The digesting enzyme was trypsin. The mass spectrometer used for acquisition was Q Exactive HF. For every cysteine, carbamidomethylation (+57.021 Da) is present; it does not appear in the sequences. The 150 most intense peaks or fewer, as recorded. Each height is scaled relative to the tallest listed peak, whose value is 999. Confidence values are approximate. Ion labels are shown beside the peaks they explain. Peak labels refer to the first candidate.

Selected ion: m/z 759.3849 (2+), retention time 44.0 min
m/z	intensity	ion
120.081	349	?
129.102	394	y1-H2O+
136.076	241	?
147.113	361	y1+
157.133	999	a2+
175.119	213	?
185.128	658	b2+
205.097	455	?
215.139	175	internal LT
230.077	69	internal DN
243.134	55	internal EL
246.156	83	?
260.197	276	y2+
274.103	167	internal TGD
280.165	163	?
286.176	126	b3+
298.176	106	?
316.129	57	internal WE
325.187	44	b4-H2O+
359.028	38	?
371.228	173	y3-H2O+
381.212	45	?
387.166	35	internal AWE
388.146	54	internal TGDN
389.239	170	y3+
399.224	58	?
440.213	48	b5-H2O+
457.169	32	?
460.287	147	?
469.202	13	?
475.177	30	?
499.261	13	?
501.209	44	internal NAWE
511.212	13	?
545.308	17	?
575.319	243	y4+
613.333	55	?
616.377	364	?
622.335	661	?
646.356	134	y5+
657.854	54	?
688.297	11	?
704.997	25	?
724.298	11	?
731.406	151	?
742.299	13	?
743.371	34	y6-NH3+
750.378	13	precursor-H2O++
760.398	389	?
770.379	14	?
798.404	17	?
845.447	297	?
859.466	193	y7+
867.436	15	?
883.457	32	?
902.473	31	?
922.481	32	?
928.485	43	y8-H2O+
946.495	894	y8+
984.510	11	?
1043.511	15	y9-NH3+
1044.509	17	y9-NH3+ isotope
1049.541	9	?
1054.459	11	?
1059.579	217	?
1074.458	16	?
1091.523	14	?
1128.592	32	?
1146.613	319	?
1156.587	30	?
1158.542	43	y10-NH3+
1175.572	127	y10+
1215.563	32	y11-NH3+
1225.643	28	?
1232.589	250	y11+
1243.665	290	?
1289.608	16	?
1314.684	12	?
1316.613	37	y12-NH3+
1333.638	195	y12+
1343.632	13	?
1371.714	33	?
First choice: ALTGDNSVNAWELK
P(correct): 0.99
Modified residues: none
Intensity explained: 54%
Bond coverage: 10 of 13
Stretches of unproven order: A1-L2, D5-N6, V8-N9